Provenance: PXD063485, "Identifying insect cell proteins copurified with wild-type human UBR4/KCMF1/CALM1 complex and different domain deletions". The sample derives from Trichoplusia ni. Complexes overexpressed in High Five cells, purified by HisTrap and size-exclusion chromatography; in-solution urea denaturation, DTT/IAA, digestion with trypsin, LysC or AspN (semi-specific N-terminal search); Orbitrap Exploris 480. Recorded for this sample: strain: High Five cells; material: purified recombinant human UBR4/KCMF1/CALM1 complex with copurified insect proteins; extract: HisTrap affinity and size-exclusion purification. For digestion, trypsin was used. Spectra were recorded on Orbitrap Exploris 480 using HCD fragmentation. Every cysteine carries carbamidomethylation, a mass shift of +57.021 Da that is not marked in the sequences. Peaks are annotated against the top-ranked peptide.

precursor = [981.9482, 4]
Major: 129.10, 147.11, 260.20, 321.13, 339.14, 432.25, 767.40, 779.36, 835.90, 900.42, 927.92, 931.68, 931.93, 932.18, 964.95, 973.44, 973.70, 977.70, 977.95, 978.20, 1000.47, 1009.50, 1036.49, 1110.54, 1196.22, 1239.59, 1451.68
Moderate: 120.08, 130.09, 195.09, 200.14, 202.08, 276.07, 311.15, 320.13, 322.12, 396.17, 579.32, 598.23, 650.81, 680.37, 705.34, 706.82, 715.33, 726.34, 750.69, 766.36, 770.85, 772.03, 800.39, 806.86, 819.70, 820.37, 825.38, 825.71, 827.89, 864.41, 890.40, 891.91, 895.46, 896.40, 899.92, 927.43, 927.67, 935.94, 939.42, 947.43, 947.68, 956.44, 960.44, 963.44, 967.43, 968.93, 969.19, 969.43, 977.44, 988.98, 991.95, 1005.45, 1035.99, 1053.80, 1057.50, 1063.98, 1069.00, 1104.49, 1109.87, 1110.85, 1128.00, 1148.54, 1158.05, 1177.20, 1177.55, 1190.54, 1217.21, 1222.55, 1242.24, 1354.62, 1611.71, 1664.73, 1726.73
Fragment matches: 147.11 y1 +K | 260.20 y2 +I | 432.25 y4 +GD | 579.32 y5 +F | 680.37 y6 +T | 767.40 y7 +S | 895.46 y8 +Q | 1009.50 y9 +N | 1110.54 y10 +T | 1239.59 y11 +E | 1354.62 y12 +D | 1451.68 y13 +P | 726.34 y13++ | 1611.71 y14 +C | 1726.73 y15 +D | 927.92 y16++ +K | 963.44 y17++ +A | 1128.00 y20++ +EEA | 1109.87 y29+++ | 1177.20 y31+++ +SD | 1196.22 y32+++ +G | 931.68 y33++++ +H | 202.08 b2 +SN | 339.14 b3 +H | 396.17 b4 +G | 598.23 b6 +SD | 650.81 b12++ | 715.33 b13++ +E | 779.36 b14++ +Q | 835.90 b15++ +L | 900.42 b16++ +E | 964.95 b17++ +E | 1000.47 b18++ +A | 1035.99 b19++ +A | 772.03 b21+++ +KD | 825.38 b22+++ +C | 1222.55 b33+++ | 129.10 y1-H2O | 130.09 y1-NH3 | 321.13 b3-H2O | 322.12 b3-NH3 | 706.82 b13-NH3++ | 770.85 b14-NH3++ | 891.91 b16-NH3++ | 956.44 b17-NH3++ | 991.95 b18-NH3++ | 1148.54 b21-H2O++ | 1664.73 b30-H2O++ | 311.15 a3 | 977.44 precursor-H2O++++ | 977.70 precursor-NH3++++ | 195.09 int(HG) | 200.14 int(AK) | 276.07 int(DC) | 320.13 int(FGD) | 120.08 Imm-F | 825.71 b22+++ isotope | 931.93 y33++++ isotope | 932.18 y33++++ 2nd isotope | 977.95 precursor-NH3++++ isotope | 978.20 precursor-NH3++++ 2nd isotope | 1036.49 b19++ isotope | 1177.55 y31+++ isotope
Proposed peptide: SNHGSDASLRQFEQLEEAAKDCPDETNQSTFGDIK (99%)
Molecular formula: C162H250N48O64S | Theoretical neutral mass: 3923.7504 Da | Share of listed intensity explained: 79% | Cleavages seen: 26 of 34 | Protein: Kinesin-like protein KIF20B isoform X1 (LOC113499871, A0A7E5W7P1) | Protein's organism: Trichoplusia ni | Measured neutral mass: 3923.764 Da | Residues whose order the peaks leave open: S1-N2, S5-D6, A7-F12, G32-D33